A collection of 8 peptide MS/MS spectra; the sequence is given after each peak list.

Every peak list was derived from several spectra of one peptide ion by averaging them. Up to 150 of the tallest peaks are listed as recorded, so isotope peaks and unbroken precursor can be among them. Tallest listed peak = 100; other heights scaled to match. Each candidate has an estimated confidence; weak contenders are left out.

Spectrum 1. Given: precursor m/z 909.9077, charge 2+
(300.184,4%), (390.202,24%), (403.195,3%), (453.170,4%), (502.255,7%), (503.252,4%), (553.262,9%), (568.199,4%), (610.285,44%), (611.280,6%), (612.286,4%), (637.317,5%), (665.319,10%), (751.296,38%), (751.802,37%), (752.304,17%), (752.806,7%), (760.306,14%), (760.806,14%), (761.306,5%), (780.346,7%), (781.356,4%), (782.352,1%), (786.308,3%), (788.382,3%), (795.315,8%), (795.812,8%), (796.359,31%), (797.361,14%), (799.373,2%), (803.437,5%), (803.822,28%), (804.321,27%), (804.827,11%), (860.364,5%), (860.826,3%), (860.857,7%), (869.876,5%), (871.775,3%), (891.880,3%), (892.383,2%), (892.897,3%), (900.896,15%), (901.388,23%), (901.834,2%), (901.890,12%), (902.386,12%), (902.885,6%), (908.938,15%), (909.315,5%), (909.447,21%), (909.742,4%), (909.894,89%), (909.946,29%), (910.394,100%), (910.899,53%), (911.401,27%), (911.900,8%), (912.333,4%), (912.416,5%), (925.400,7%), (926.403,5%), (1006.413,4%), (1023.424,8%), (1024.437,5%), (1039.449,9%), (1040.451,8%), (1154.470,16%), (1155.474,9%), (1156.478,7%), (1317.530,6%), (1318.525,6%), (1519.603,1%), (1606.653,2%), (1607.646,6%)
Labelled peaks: 390.202 = y3, 553.262 = y4, 610.285 = y5, 796.359 = y6, 925.400 = y7, 1039.449 = y8, 1154.470 = y9, 1317.530 = y10, 1519.603 = y11, 760.306 = y11++, 1606.653 = y12, 803.822 = y12++, 860.364 = y13++, 300.184 = b3, 502.255 = b4, 665.319 = b5, 780.346 = b6, 1023.424 = b8, 751.296 = y11-H2O++, 795.315 = y12-NH3++, 1006.413 = b8-NH3, 637.317 = a5, 900.896 = parent-H2O++, 901.388 = parent-NH3++, 909.894 = parent++, 403.195 = ISW(ox) internal, 453.170 = SW(ox)Y internal, 568.199 = SW(ox)YD internal, 503.252 = b4 13C, 611.280 = y5 13C, 612.286 = y5 13C2, 751.802 = y11-H2O++ 13C, 752.304 = y11-H2O++ 13C2, 752.806 = y11-H2O++ 13C3, 760.806 = y11++ 13C, 761.306 = y11++ 13C2, 781.356 = b6 13C, 782.352 = b6 13C2, 795.812 = y12-NH3++ 13C, 797.361 = y6 13C, 804.321 = y12++ 13C, 804.827 = y12++ 13C2, 860.857 = y13++ 13C, 901.890 = parent-NH3++ 13C, 902.386 = parent-NH3++ 13C2, 902.885 = parent-NH3++ 13C3, 910.394 = parent++ 13C, 910.899 = parent++ 13C2, 911.401 = parent++ 13C3, 926.403 = y7 13C, 1024.437 = b8 13C, 1040.451 = y8 13C, 1155.474 = y9 13C, 1156.478 = y9 13C2, 1318.525 = y10 13C
Possible peptides: {"VISW(ox)YDNEWGYSQR": 0.99}
Modifications: oxidation on W4
Source protein: Glyceraldehyde-3-phosphate dehydrogenase A, chloroplastic (GAPA, P09315)
Species: Zea mays
Order not fixed by the main ion series: S12-R14

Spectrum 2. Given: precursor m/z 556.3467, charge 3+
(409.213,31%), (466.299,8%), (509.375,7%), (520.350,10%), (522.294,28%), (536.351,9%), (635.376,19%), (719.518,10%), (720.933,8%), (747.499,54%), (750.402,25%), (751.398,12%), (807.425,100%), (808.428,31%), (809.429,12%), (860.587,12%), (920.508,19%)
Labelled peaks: 409.213 = y3, 522.294 = y4, 635.376 = y5, 750.402 = y6, 807.425 = y7, 920.508 = y8, 747.499 = b7, 860.587 = b8, 751.398 = y6 13C, 808.428 = y7 13C, 809.429 = y7 13C2
Possible peptides: {"VKPIVPLIGDILFSR": 0.90}
Modifications: none
Order not fixed by the main ion series: V1-L7, F13-R15

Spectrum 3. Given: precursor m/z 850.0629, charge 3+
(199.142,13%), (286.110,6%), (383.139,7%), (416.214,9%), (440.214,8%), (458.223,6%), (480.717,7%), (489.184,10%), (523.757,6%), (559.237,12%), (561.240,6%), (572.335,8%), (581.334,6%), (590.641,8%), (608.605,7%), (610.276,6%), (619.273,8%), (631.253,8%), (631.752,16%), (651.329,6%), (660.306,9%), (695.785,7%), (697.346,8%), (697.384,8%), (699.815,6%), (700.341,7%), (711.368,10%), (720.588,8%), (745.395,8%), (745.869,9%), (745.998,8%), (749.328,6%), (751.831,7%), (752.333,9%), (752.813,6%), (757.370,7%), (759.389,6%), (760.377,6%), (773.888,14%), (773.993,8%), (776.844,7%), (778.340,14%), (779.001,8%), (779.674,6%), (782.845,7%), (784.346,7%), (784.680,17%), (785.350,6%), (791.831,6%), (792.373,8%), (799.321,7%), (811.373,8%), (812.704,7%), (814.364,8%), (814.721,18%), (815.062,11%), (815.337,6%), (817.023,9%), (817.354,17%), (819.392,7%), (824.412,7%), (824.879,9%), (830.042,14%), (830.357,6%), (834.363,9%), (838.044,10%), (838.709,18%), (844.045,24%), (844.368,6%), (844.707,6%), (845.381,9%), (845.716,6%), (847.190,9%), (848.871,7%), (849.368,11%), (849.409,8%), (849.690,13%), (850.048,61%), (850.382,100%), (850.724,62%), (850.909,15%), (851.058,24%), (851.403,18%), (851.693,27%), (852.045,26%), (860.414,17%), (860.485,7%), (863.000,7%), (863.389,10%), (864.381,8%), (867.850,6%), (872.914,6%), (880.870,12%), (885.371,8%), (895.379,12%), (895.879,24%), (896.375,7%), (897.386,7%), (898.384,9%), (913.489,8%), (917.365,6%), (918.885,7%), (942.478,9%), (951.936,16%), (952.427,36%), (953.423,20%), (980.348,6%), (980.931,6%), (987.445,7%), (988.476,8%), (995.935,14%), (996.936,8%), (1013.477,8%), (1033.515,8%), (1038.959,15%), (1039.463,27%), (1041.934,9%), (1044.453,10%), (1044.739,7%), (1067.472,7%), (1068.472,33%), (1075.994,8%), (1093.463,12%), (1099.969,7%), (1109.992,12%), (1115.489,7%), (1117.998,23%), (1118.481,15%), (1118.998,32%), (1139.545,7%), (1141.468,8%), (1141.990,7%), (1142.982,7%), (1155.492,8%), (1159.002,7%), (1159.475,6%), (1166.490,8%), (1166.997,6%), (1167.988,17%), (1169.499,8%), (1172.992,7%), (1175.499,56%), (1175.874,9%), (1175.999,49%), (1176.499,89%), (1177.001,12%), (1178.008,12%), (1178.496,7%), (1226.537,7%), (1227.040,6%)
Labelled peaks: 559.237 = y4, 757.370 = y6, 631.253 = y10++, 751.831 = y12++, 895.379 = y14++, 951.936 = y15++, 1038.959 = y17++, 1067.472 = y18++, 1117.998 = y19++, 1175.499 = y20++, 817.023 = y21+++, 199.142 = b2, 759.389 = b8, 860.414 = b9, 1166.490 = y20-H2O++, 844.045 = parent-H2O+++, 844.368 = parent-NH3+++, 850.048 = parent+++, 752.333 = y12++ 13C, 817.354 = y21+++ 13C, 844.707 = parent-NH3+++ 13C, 850.382 = parent+++ 13C, 850.724 = parent+++ 13C2, 851.058 = parent+++ 13C3, 895.879 = y14++ 13C, 896.375 = y14++ 13C2, 1039.463 = y17++ 13C, 1118.481 = y19++ 13C, 1118.998 = y19++ 13C2, 1166.997 = y20-H2O++ 13C, 1175.999 = y20++ 13C, 1176.499 = y20++ 13C2, 1177.001 = y20++ 13C3
Possible peptides: {"VVDTGSSLTWLQC(cam)SPC(cam)VVSC(cam)HR": 0.99}
Modifications: carbamidomethylation on C13, carbamidomethylation on C16 and carbamidomethylation on C20
Order not fixed by the main ion series: L11-Q12, C13-C16, S19-R22

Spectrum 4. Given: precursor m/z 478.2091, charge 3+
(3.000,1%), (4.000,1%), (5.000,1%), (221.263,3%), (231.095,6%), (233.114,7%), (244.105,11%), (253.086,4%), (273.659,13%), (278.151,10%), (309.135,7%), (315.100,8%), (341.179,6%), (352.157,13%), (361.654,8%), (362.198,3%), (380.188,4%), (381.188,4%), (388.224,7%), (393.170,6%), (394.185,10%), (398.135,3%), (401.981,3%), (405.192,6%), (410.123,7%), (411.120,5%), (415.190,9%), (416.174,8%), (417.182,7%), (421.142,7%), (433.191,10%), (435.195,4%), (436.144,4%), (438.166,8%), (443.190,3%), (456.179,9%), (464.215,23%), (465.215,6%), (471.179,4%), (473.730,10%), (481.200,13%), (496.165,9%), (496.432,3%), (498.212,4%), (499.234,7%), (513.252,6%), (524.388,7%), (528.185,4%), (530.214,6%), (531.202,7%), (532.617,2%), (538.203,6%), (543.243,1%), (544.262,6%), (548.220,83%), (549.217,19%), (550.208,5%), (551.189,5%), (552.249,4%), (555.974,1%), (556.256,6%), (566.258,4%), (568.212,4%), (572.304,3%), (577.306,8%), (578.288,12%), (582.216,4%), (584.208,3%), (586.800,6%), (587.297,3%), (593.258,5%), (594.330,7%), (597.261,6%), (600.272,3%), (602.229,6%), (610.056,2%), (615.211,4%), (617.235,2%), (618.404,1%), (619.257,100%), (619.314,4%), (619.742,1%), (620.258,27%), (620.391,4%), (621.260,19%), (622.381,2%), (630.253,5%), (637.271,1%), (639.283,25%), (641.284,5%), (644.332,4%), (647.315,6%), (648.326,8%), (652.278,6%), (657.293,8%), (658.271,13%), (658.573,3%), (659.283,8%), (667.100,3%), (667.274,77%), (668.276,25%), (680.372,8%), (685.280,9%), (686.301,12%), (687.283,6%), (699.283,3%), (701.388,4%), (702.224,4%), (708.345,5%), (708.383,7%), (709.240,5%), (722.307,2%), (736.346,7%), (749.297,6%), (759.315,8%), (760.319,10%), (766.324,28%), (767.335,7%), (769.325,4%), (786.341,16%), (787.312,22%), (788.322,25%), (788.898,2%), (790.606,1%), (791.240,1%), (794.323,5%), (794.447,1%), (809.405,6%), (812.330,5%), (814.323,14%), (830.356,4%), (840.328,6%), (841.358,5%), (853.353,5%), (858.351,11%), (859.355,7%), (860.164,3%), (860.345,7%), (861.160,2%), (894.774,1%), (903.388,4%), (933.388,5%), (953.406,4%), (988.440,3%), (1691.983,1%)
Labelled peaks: 433.191 = y3, 548.220 = y4, 619.257 = y5, 766.324 = y6, 352.157 = b3, 481.200 = b4, 667.274 = b5, 814.323 = b6, 443.190 = b7++, 415.190 = y3-H2O, 416.174 = y3-NH3, 530.214 = y4-H2O, 531.202 = y4-NH3, 602.229 = y5-NH3, 749.297 = y6-NH3, 658.271 = y10-H2O++, 639.283 = a5, 786.341 = a6, 405.192 = WFA internal, 568.212 = HDEW internal, 549.217 = y4 13C, 620.258 = y5 13C, 621.260 = y5 13C2, 668.276 = b5 13C, 767.335 = y6 13C
Possible peptides: {"VHDEWFADEER": 0.99}
Modifications: none
Order not fixed by the main ion series: V1-D3, E9-R11

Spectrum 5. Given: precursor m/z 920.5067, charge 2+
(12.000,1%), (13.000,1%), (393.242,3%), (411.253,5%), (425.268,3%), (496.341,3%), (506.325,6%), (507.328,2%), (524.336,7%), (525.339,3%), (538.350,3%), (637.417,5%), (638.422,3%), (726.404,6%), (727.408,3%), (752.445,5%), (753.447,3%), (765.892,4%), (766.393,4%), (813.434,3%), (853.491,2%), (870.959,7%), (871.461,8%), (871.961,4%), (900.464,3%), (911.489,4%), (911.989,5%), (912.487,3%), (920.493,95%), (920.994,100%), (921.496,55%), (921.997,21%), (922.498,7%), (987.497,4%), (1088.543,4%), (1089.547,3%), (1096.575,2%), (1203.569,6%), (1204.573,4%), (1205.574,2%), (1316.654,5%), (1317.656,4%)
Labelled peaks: 726.404 = y6, 813.434 = y7, 900.464 = y8, 987.497 = y9, 1088.543 = y10, 1203.569 = y11, 1316.654 = y12, 765.892 = y14++, 870.959 = y16++, 411.253 = b4, 524.336 = b5, 637.417 = b6, 752.445 = b7, 853.491 = b8, 393.242 = b4-H2O, 506.325 = b5-H2O, 1096.575 = b11-H2O, 496.341 = a5, 911.489 = parent-H2O++, 920.493 = parent++, 425.268 = PITI internal, 538.350 = PITII internal, 507.328 = b5-H2O 13C, 525.339 = b5 13C, 638.422 = b6 13C, 727.408 = y6 13C, 753.447 = b7 13C, 766.393 = y14++ 13C, 871.461 = y16++ 13C, 871.961 = y16++ 13C2, 911.989 = parent-H2O++ 13C, 912.487 = parent-H2O++ 13C2, 920.994 = parent++ 13C, 921.496 = parent++ 13C2, 921.997 = parent++ 13C3, 1089.547 = y10 13C, 1204.573 = y11 13C, 1205.574 = y11 13C2, 1317.656 = y12 13C
Possible peptides: {"VPITIIDTSSSPEQKPK": 0.99}
Modifications: none
Order not fixed by the main ion series: P2-I3, P12-K17

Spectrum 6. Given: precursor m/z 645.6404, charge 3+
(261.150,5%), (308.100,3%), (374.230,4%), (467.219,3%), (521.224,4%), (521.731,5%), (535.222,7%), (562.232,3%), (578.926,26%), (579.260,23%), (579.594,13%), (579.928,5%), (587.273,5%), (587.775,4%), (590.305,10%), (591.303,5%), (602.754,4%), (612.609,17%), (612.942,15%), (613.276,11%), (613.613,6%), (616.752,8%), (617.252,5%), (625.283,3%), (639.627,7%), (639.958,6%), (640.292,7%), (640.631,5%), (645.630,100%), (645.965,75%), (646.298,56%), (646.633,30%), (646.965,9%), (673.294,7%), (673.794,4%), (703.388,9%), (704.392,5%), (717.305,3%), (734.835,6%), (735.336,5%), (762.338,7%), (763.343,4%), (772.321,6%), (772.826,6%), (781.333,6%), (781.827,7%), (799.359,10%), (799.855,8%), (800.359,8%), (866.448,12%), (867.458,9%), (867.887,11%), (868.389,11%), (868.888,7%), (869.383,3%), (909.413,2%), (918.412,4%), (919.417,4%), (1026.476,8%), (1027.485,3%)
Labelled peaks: 261.150 = y2, 374.230 = y3, 590.305 = y5, 703.388 = y6, 866.448 = y7, 1026.476 = y8, 587.273 = y9++, 734.835 = y12++, 799.359 = y13++, 867.887 = y14++, 578.926 = y14+++, 918.412 = y15++, 612.609 = y15+++, 467.219 = b4, 625.283 = b6, 762.338 = b7, 909.413 = b8, 535.222 = b9++, 616.752 = b10++, 673.294 = b11++, 781.333 = b13++, 772.321 = b13-H2O++, 639.627 = parent-H2O+++, 645.630 = parent+++, 308.100 = FC(cam) internal, 579.260 = y14+++ 13C, 579.594 = y14+++ 13C2, 579.928 = y14+++ 13C3, 587.775 = y9++ 13C, 591.303 = y5 13C, 612.942 = y15+++ 13C, 613.276 = y15+++ 13C2, 613.613 = y15+++ 13C3, 617.252 = b10++ 13C, 639.958 = parent-H2O+++ 13C, 640.292 = parent-H2O+++ 13C2, 640.631 = parent-H2O+++ 13C3, 645.965 = parent+++ 13C, 646.298 = parent+++ 13C2, 646.633 = parent+++ 13C3, 673.794 = b11++ 13C, 704.392 = y6 13C, 735.336 = y12++ 13C, 763.343 = b7 13C, 772.826 = b13-H2O++ 13C, 781.827 = b13++ 13C, 799.855 = y13++ 13C, 800.359 = y13++ 13C2, 867.458 = y7 13C, 868.389 = y14++ 13C, 868.888 = y14++ 13C2, 869.383 = y14++ 13C3, 1027.485 = y8 13C
Possible peptides: {"VTHETGHFC(cam)YISEINK": 0.99}
Modifications: carbamidomethylation on C9
Source protein: Endochitinase A (CHIA, P29022)
Species: Zea mays
Order not fixed by the main ion series: T5-G6, S12-E13, N15-K16

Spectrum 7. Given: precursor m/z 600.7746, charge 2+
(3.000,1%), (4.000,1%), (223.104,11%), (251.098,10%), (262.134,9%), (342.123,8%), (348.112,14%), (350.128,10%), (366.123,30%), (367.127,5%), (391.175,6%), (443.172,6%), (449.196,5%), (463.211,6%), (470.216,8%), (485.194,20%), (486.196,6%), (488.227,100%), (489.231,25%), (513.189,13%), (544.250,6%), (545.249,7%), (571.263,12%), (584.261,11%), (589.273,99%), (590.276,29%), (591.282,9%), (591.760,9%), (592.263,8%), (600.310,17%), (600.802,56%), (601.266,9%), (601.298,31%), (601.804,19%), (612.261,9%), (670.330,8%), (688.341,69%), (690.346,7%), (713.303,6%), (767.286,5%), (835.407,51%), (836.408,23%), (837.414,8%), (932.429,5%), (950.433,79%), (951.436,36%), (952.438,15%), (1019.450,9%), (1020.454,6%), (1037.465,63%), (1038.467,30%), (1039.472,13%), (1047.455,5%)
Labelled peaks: 262.134 = y2, 391.175 = y3, 488.227 = y4, 589.273 = y5, 688.341 = y6, 835.407 = y7, 950.433 = y8, 1037.465 = y9, 251.098 = b2, 366.123 = b3, 513.189 = b4, 612.261 = b5, 713.303 = b6, 470.216 = y4-H2O, 571.263 = y5-H2O, 670.330 = y6-H2O, 932.429 = y8-H2O, 1019.450 = y9-H2O, 348.112 = b3-H2O, 223.104 = a2, 485.194 = a4, 584.261 = a5, 591.760 = parent-H2O++, 342.123 = PED internal, 350.128 = SDF internal, 443.172 = TPED internal, 449.196 = SDFV internal, 463.211 = DFVT internal, 367.127 = b3 13C, 486.196 = a4 13C, 489.231 = y4 13C, 590.276 = y5 13C, 591.282 = y5 13C2, 592.263 = parent-H2O++ 13C, 836.408 = y7 13C, 837.414 = y7 13C2, 951.436 = y8 13C, 952.438 = y8 13C2, 1020.454 = y9-H2O 13C, 1038.467 = y9 13C, 1039.472 = y9 13C2
Possible peptides: {"YSDFVTPEDK": 0.99}
Modifications: none
Order not fixed by the main ion series: D9-K10

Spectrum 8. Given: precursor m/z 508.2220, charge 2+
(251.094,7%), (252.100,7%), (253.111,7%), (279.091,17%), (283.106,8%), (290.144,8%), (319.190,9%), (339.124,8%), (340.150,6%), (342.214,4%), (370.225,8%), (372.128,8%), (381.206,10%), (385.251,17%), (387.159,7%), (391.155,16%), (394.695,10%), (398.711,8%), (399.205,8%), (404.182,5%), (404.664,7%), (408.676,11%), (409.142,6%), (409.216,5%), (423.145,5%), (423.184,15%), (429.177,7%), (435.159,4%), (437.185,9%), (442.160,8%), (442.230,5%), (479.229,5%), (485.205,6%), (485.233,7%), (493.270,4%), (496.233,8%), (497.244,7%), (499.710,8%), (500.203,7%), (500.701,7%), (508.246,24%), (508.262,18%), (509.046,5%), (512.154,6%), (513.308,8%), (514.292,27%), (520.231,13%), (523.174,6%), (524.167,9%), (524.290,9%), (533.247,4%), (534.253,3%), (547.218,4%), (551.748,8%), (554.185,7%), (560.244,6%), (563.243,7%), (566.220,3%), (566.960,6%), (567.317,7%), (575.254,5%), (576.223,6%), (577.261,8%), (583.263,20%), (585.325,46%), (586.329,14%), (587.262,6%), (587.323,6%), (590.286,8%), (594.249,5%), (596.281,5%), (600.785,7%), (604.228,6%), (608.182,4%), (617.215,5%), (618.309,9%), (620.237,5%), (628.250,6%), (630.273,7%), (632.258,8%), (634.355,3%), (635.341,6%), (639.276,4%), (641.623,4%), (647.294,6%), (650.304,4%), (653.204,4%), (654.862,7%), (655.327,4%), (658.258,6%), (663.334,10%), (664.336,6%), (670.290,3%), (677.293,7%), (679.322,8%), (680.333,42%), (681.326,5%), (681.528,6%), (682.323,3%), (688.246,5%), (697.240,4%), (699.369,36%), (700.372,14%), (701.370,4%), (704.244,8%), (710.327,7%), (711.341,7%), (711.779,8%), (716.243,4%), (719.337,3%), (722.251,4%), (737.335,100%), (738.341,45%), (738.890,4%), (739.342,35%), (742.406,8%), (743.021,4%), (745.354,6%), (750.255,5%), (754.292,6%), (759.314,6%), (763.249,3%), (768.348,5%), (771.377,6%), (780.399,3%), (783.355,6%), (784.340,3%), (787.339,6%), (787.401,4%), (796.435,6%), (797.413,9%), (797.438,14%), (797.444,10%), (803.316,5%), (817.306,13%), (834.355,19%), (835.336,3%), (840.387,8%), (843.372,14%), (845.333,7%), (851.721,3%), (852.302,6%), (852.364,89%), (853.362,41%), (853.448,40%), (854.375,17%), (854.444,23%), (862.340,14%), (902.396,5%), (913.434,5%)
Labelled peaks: 381.206 = y3, 496.233 = y4, 583.263 = y5, 680.333 = y6, 737.335 = y7, 852.364 = y8, 279.091 = b2, 722.251 = b7, 719.337 = y7-H2O, 834.355 = y8-H2O, 835.336 = y8-NH3, 617.215 = b6-H2O, 704.244 = b7-H2O, 251.094 = a2, 499.710 = parent-NH3++, 500.203 = parent-NH3++ 13C, 500.701 = parent-NH3++ 13C2, 681.326 = y6 13C, 682.323 = y6 13C2, 738.341 = y7 13C, 739.342 = y7 13C2, 853.362 = y8 13C, 854.375 = y8 13C2
Possible peptides: {"YDGPSDSFK": 0.99}
Modifications: none
Order not fixed by the main ion series: F8-K9

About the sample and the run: The sample was prepared from Zea mays. Fragmentation: CID.